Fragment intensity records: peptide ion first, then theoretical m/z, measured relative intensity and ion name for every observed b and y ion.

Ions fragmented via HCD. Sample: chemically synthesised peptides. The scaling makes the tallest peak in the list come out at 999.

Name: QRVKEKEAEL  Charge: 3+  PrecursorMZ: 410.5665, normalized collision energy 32
• 132.102/999 <y1>
• 285.167/270 <b2>
• 385.238/190 <b6²⁺>
• 449.759/160 <b7²⁺>
• 485.277/450 <b8²⁺>
• 512.330/230 <b4>
• 549.799/629 <b9²⁺>
• 641.373/300 <b5>
• 769.468/120 <b6>
• 898.510/110 <b7>

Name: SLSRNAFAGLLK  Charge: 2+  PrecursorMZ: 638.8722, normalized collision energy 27
• 147.113/639 <y1>
• 201.123/60 <b2>
• 260.197/639 <y2>
• 288.155/10 <b3>
• 373.281/70 <y3>
• 388.706/10 <b7²⁺>
• 424.225/20 <b8²⁺>
• 430.302/170 <y4>
• 452.735/170 <b9²⁺>
• 501.340/100 <y5>
• 509.277/160 <b10²⁺>
• 538.814/50 <y10²⁺>
• 558.299/20 <b5>
• 565.819/30 <b11²⁺>
• 629.337/90 <b6>
• 648.408/60 <y6>
• 719.445/30 <y7>
• 776.405/120 <b7>
• 833.488/60 <y8>
• 847.442/170 <b8>
• 904.464/599 <b9>
• 1017.548/999 <b10>
• 1076.621/40 <y10>
• 1130.632/679 <b11>

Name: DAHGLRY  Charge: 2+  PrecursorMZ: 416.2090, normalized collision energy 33
• 182.081/30 <y1>
• 187.071/30 <b2>
• 323.177/729 <y5²⁺>
• 324.130/90 <b3>
• 325.672/30 <b6²⁺>
• 338.182/30 <y2>
• 358.696/80 <y6²⁺>
• 381.152/20 <b4>
• 451.266/70 <y3>
• 508.288/999 <y4>
• 645.347/220 <y5>

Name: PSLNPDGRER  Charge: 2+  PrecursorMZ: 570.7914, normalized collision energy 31
• 175.119/999 <y1>
• 185.092/400 <b2>
• 298.176/200 <b3>
• 365.186/200 <y6²⁺>
• 412.219/300 <b4>
• 422.207/200 <y7²⁺>
• 478.749/300 <y8²⁺>
• 517.284/500 <y4>
• 522.265/300 <y9²⁺>
• 624.299/400 <b6>
• 729.364/300 <y6>
• 843.407/200 <y7>
• 966.464/200 <b9>

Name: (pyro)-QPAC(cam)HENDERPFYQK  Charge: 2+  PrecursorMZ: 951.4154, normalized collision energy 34
• 147.113/80 <y1>
• 209.092/40 <b2>
• 275.171/140 <y2>
• 438.235/210 <y3>
• 440.160/40 <b4>
• 577.219/529 <b5>
• 610.741/80 <b10²⁺>
• 659.267/110 <b11²⁺>
• 682.356/350 <y5>
• 706.261/390 <b6>
• 731.839/270 <y11²⁺>
• 732.802/270 <b12²⁺>
• 811.854/100 <y12²⁺>
• 814.333/280 <b13²⁺>
• 820.304/170 <b7>
• 838.457/220 <y6>
• 847.373/80 <y13²⁺>
• 878.363/380 <b14²⁺>
• 935.331/669 <b8>
• 967.500/999 <y7>
• 1064.374/150 <b9>
• 1082.526/180 <y8>
• 1196.569/470 <y9>
• 1220.475/290 <b10>
• 1325.612/470 <y10>
• 1462.671/190 <y11>
• 1464.596/70 <b12>
• 1627.659/80 <b13>
• 1693.739/60 <y13>

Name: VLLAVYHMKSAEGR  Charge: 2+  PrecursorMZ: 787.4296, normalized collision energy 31
• 175.119/90 <y1>
• 213.160/500 <b2>
• 232.140/270 <y2>
• 326.244/410 <b3>
• 397.281/450 <b4>
• 432.220/50 <y4>
• 458.227/220 <y8²⁺>
• 496.349/120 <b5>
• 519.252/240 <y5>
• 539.759/370 <y9²⁺>
• 589.293/210 <y10²⁺>
• 624.811/370 <y11²⁺>
• 647.347/310 <y6>
• 659.413/60 <b6>
• 681.353/589 <y12²⁺>
• 737.895/220 <y13²⁺>
• 778.388/659 <y7>
• 796.472/120 <b7>
• 915.447/709 <y8>
• 927.512/80 <b8>
• 1055.607/50 <b9>
• 1078.510/999 <y9>
• 1177.578/380 <y10>
• 1248.615/330 <y11>
• 1342.719/80 <b12>
• 1361.699/180 <y12>
• 1399.740/50 <b13>

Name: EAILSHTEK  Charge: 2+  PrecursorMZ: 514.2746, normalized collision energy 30
• 147.113/120 <y1>
• 201.087/509 <b2>
• 276.155/50 <y2>
• 301.151/20 <y5²⁺>
• 314.171/180 <b3>
• 357.693/190 <y6²⁺>
• 377.203/180 <y3>
• 414.235/230 <y7²⁺>
• 449.753/80 <y8²⁺>
• 514.262/460 <y4>
• 601.294/969 <y5>
• 714.378/999 <y6>
• 752.394/30 <b7>
• 827.462/350 <y7>
• 881.436/30 <b8>
• 898.499/50 <y8>

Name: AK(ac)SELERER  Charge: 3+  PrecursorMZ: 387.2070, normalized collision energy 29
• 175.119/60 <y1>
• 230.635/30 <y3²⁺>
• 242.150/40 <b2>
• 304.162/10 <y2>
• 351.698/80 <y5²⁺>
• 416.220/40 <y6²⁺>
• 459.736/999 <y7²⁺>
• 544.788/330 <y8²⁺>